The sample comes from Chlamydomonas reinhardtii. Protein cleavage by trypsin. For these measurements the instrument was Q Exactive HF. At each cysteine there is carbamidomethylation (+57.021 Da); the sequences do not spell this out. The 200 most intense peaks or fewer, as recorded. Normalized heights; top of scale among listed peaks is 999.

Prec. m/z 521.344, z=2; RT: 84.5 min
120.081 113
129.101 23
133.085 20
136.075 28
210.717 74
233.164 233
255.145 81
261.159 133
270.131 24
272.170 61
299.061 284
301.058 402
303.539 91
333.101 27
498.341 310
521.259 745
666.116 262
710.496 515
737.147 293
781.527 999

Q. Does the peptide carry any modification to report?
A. Negative.

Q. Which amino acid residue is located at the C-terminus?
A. Arginine (R)

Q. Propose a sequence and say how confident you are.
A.
#1 FLALVLLPR | confident

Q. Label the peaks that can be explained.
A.
120.081	immonium F
233.164	a2
255.145	y2-NH3
261.159	b2
272.170	y2
498.341	y4
710.496	y6
781.527	y7

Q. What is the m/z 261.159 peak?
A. The m/z 261.159 peak is b2, meaning the first 2 residues (FL), charge 1+.